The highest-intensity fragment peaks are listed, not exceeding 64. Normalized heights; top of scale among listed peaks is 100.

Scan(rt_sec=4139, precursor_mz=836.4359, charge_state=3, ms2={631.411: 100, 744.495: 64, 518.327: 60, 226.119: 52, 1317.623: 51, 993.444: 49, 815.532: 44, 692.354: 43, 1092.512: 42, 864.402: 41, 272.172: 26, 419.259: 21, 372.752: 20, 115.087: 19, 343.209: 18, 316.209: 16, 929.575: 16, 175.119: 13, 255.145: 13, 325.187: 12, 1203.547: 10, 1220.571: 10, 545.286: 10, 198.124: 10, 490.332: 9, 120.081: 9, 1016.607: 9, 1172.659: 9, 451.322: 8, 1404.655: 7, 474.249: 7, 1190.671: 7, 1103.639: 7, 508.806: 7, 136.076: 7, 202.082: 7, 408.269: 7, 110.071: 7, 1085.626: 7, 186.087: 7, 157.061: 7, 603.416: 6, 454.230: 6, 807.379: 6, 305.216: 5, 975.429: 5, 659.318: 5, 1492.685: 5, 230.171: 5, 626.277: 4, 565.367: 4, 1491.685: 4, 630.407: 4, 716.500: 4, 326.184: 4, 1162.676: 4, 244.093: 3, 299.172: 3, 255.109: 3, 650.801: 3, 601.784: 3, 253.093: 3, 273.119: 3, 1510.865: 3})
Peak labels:
immonium F 120.081
y1 175.119
internal AN 186.087
internal PQ-CO 198.124
internal NS 202.082
internal PQ 226.119
internal ANS-H2O 255.109
y2-NH3 255.145
y2 272.172
internal ANS 273.119
internal LAN 299.172
whole tag 305.216
internal PQV 325.187
y3-NH3 326.184
y3 343.209
b1 419.259
internal PQVE 454.230
y4 474.249
a2 490.332
b2 518.327
y5 545.286
y11-H2O++ 601.784
a3 603.416
internal PQVEGD 626.277
b3 631.411
y12-NH3++ 650.801
y12++ 659.318
y6 692.354
a4 716.500
b4 744.495
y7 807.379
b5 815.532
y8 864.402
b6 929.575
y9-H2O 975.429
y9 993.444
b7 1016.607
b8-H2O 1085.626
y10 1092.512
b8 1103.639
a9 1162.676
b9-H2O 1172.659
b9 1190.671
y11-NH3 1203.547
y11 1220.571
y12 1317.623
y13 1404.655
y14 1491.685
y14 isotope 1492.685
Assignment: [TMTpro]-NVLLANSSSPQVEGDFAMAPR (confident)
Calculated mass: 2506.2811 Da | Mass error: +1.9 ppm | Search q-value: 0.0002 | Protein match: Protein angel homolog 1 (ANGEL1, Q9UNK9) | Protein's organism: Homo sapiens | Neutral mass: 2506.286 Da | Residues whose order the peaks leave open: none

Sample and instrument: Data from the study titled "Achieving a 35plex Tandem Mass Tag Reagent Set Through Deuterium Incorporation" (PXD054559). The sample analysed here came from Homo sapiens. Conditions of this sample: material: cells. The sample was digested using trypsin. Ion dissociation was performed by HCD.